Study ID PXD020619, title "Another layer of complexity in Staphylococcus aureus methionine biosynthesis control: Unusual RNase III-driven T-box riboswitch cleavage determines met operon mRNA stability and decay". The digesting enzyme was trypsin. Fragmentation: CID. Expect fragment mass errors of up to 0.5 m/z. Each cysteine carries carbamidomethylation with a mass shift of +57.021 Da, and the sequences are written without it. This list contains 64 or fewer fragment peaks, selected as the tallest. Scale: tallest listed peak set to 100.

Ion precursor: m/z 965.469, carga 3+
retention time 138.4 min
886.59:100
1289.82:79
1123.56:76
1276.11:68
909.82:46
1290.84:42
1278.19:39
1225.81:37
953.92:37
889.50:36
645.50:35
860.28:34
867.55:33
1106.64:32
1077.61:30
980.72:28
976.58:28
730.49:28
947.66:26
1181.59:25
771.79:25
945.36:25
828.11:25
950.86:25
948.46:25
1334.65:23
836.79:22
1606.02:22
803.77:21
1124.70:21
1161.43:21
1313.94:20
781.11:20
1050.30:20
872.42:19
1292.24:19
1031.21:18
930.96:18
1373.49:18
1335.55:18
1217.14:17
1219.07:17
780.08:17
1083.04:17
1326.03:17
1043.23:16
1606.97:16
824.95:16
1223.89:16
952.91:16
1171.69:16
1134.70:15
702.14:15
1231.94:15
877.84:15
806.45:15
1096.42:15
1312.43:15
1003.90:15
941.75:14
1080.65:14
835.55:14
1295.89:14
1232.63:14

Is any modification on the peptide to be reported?
Yes. Modification(s): a heavy SILAC label on K25.

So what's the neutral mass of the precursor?
Take the m/z, subtract 1.00728, multiply what remains by 3, and you get 2893.385 Da.

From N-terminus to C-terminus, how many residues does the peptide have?
The peptide has 25 residues.

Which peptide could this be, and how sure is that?
1. LIEDAINHDGFSFVNVFSPCVTYNK[Label:13C(6)15N(2)], 0.99

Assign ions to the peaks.
b13^2 (730.49), b14^2 (780.08), b15-18^2 (828.11), y14^2 (835.55), y7-17 (872.42), b16^2 (886.59), y7 (889.50), y8 (976.58), b18^2 (1003.90), b19-18^2 (1043.23), y9 (1123.56), y9 13C (1124.70), b21^2 (1181.59), b11 (1225.81), b23^2 (1313.94), y23^2 (1334.65)

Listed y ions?
y7, y8, y9, y14 and y23.

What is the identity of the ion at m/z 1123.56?
m/z 1123.56 is due to y9, that is, the last 9 residues (FSPCVTYNK), charge 1+.

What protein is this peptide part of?
Pyruvate ferredoxin oxidoreductase, beta subunit (porB, A0A0H3KCH0), residues 180 to 204.